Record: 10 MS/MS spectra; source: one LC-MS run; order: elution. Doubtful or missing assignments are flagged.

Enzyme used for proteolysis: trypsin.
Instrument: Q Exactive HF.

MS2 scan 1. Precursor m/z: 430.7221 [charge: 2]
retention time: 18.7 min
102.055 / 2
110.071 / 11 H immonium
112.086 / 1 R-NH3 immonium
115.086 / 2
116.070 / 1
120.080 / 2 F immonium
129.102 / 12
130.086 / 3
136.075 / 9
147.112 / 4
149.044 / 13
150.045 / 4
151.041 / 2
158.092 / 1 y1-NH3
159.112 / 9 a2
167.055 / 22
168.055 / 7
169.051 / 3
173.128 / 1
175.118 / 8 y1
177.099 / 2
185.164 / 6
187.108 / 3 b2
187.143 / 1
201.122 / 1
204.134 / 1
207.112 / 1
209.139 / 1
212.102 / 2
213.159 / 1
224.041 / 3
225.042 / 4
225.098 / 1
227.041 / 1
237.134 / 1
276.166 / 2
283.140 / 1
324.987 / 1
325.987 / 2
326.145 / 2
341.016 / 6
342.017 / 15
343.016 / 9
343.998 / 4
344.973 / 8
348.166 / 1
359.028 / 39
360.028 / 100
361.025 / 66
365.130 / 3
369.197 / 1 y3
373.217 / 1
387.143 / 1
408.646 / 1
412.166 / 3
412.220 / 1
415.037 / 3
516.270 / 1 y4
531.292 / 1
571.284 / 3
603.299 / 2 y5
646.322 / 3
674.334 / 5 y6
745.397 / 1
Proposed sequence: SVASFGHR (75%)

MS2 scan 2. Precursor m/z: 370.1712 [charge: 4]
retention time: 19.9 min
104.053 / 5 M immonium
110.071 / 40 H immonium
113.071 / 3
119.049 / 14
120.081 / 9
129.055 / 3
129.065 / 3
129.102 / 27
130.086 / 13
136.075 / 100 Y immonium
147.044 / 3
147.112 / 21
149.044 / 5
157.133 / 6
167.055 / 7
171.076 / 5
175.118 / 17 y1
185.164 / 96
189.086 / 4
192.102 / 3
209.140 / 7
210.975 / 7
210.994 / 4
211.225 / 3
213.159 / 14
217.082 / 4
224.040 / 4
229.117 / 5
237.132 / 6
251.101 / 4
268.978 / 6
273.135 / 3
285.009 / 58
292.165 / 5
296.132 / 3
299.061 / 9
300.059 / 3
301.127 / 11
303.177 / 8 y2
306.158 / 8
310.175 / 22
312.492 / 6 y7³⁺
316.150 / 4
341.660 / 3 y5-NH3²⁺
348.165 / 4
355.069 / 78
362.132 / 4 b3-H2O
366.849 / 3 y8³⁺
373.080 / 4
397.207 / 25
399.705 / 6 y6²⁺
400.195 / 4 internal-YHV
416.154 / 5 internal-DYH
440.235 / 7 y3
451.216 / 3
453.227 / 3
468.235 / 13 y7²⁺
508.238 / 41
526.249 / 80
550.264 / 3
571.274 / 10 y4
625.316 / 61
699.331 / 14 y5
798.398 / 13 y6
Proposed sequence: YTDYHVQMHQR (99%)

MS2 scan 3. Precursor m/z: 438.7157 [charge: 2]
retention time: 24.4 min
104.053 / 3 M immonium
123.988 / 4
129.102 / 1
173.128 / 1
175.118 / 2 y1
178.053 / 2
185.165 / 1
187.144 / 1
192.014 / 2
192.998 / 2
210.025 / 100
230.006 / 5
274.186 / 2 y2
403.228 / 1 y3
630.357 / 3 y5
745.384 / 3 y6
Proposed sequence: MDNIEVR (90%)

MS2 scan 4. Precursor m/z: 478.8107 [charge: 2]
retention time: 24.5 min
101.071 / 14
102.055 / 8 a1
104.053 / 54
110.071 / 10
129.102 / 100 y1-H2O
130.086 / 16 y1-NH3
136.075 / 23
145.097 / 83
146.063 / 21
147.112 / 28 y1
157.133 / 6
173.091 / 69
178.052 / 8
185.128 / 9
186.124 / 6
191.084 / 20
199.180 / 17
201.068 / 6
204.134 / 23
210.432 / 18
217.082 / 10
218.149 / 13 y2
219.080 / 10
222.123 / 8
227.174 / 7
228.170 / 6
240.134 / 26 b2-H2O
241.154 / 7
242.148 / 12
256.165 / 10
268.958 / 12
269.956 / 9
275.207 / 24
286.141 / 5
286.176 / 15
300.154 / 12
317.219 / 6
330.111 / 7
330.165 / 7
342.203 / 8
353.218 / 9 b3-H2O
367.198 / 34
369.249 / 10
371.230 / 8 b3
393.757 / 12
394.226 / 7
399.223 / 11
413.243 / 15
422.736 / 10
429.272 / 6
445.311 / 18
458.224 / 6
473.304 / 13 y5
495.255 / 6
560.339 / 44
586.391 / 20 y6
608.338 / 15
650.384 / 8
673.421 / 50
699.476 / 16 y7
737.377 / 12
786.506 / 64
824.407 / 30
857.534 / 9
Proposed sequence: EKIIAAIAK (90%)
Likely interfering peptide: MSELQYGK (2+, m/z 478.23): 204.134 [y2] | 219.080 [b2] | 367.198 [y3] | 495.255 [y4] | 608.338 [y5] | 737.377 [y6] | 824.407 [y7]

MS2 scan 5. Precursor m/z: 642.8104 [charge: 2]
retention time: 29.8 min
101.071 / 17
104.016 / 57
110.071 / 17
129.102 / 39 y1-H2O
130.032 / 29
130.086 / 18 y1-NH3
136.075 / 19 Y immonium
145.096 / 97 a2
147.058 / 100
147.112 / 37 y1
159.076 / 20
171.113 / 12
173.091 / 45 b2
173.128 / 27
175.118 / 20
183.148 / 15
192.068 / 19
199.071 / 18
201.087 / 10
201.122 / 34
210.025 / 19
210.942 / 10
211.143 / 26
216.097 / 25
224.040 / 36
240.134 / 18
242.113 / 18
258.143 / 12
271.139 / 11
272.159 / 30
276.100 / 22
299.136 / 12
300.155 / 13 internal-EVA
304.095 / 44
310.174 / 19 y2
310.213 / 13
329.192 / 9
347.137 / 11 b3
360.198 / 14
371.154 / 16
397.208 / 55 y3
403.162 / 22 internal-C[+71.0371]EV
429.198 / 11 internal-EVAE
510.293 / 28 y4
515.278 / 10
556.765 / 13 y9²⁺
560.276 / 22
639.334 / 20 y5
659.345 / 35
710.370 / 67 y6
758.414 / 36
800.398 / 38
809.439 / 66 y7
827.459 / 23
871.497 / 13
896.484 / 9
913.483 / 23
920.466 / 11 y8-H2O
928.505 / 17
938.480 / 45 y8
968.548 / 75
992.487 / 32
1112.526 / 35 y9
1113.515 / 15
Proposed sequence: TAC[+71.0371]EVAEISYK (90%)

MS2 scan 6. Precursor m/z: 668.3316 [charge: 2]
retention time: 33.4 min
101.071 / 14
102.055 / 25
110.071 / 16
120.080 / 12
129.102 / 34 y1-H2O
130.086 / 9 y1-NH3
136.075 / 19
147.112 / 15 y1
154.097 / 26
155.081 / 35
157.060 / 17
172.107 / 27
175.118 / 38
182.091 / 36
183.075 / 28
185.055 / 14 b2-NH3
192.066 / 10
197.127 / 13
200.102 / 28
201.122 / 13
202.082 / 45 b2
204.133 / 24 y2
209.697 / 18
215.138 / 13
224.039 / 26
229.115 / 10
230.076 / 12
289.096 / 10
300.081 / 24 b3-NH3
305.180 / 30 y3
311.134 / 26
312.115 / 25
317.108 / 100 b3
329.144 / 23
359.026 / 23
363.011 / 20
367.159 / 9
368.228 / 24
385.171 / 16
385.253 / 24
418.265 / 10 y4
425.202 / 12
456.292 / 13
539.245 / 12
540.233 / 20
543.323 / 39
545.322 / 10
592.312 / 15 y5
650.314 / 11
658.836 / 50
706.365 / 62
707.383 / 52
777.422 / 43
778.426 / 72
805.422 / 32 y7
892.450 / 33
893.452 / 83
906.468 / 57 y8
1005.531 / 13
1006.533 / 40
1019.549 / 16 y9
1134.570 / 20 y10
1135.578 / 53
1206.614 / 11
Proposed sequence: SNDLTVNC[+71.0371]LTGK (90%)

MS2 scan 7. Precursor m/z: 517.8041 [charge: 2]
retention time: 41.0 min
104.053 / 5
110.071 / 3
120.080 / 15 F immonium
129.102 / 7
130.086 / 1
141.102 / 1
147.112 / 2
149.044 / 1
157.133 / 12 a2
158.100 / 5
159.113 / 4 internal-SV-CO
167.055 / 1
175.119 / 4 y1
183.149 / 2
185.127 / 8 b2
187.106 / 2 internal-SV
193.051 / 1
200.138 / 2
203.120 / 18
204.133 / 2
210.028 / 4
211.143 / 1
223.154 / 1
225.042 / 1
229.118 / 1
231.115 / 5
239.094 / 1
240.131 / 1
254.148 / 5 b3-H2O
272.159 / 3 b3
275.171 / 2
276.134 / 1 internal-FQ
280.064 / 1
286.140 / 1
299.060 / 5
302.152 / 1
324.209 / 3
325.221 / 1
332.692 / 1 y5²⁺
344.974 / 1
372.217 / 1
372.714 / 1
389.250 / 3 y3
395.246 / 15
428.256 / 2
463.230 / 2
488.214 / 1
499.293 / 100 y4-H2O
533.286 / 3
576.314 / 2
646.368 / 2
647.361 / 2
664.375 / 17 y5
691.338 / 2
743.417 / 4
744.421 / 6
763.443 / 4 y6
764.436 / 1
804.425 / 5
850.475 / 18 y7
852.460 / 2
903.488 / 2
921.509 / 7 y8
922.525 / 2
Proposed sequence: LASVFQTLR (99%)

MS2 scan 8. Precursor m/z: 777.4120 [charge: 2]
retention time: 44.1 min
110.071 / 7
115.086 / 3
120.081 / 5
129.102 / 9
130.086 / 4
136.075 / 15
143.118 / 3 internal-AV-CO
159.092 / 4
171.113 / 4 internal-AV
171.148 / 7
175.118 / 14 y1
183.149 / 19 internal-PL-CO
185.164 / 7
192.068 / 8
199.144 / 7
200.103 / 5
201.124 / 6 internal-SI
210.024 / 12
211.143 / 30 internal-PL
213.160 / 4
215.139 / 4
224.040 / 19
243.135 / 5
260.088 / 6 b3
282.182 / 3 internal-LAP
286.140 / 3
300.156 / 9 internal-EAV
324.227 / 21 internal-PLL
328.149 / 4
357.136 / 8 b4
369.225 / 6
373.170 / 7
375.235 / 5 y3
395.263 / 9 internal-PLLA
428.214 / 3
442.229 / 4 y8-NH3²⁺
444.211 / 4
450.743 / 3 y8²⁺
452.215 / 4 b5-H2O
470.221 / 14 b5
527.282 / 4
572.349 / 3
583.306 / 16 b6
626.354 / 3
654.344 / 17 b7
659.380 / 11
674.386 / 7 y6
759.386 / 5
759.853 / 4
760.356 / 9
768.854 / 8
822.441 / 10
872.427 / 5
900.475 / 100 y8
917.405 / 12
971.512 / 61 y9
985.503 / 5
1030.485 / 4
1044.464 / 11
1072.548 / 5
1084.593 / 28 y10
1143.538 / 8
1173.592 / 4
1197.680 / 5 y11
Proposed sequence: SGDPLLAPEAVESIR (99%)

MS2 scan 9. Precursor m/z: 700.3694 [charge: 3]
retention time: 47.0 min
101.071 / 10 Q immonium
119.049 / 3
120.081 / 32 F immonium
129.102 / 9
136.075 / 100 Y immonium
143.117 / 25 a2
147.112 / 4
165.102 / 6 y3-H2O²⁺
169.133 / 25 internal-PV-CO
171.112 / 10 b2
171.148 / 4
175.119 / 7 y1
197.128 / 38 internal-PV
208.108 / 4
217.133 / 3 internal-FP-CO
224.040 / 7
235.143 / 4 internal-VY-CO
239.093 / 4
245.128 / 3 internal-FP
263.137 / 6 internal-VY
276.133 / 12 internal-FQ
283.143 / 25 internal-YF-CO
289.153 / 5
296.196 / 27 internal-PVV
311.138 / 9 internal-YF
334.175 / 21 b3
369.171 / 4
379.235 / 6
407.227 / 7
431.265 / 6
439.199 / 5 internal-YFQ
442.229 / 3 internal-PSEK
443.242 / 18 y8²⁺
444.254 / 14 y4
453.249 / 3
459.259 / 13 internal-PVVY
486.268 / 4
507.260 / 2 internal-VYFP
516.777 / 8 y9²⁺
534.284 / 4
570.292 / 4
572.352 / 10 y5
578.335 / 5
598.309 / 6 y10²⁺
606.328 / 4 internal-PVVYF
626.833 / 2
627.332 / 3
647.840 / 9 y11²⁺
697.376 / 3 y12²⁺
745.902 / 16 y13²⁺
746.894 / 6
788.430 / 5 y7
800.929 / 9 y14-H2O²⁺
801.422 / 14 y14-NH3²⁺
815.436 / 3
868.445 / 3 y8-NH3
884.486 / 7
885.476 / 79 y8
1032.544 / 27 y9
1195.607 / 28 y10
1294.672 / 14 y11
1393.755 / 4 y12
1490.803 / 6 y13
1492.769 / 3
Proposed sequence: GIYFQPVVYFPSEKPTAR (99%)

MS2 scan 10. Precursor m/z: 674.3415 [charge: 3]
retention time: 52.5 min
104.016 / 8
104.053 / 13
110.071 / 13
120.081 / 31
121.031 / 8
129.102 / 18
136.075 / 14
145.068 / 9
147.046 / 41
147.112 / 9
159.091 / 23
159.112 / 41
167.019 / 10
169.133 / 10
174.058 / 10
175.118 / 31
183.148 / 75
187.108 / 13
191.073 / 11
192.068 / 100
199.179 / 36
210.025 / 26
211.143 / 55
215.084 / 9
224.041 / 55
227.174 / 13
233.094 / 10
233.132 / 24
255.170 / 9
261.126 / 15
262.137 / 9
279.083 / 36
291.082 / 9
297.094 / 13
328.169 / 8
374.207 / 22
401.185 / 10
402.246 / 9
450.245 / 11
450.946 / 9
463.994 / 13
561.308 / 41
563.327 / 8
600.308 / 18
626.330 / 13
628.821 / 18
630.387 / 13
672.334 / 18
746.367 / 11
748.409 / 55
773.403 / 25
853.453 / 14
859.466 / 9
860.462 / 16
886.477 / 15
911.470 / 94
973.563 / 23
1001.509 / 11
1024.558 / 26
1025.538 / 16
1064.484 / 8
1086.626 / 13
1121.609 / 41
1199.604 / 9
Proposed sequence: none found
Several fragments fit a peptide of similar m/z: LLPLYGQIFQR (2+, m/z 674.39): 175.118 [y1] | 227.174 [b2] | 450.245 [y3] | 563.327 [y4] | 748.409 [y6] | 911.470 [y7] | 1024.558 [y8] | 1121.609 [y9]